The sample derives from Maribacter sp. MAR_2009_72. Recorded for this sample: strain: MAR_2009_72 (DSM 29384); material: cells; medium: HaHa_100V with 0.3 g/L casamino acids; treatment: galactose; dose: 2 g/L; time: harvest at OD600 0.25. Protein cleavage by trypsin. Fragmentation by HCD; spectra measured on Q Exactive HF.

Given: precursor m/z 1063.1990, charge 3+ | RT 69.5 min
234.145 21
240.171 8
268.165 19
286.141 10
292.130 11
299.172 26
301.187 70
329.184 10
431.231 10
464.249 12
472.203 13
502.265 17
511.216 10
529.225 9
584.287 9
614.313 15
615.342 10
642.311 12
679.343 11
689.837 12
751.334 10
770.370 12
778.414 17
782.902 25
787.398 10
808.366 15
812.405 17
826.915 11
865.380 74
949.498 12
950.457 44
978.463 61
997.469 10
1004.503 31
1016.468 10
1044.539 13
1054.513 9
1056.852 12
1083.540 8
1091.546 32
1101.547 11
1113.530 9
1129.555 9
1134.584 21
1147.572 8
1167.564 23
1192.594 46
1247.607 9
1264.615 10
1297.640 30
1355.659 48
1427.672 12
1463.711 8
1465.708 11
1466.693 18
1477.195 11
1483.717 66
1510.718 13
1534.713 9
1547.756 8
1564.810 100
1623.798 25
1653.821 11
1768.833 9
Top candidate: NAIKVDTFDYQTNIPGIYAIGDVNTYPGK - 90%
Mods: none | Chemical formula: C145H219N35O46 | Precursor error: -3.8 ppm | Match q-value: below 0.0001 | Observed mass: 3186.575 Da | Residues whose order the peaks leave open: N1-I3, K4-D9, Q11-N13, P15-I17, A19-I20, G21-D22, N24-T25, P27-K29
Explained peaks: int. IPG at 268.165; int. IGD at 286.141; int. YQ at 292.130; b3 at 299.172; y3 at 301.187; int. TNI at 329.184; int. PGIY at 431.231; y4 at 464.249; int. PGIYA at 502.265; b10^2+ at 584.287; y6 at 679.343; b12-18^2+ at 689.837; y7 at 778.414; y15^2+ at 782.902; b14^2+ at 812.405; y9 at 950.457; b9 at 1004.503; b19-17^2+ at 1054.513; y20-18^2+ at 1083.540; y11 at 1134.584; b10 at 1167.564; y12 at 1297.640; b27-18^2+ at 1483.717; b13 at 1510.718; y15-17 at 1547.756; y15 at 1564.810; b14 at 1623.798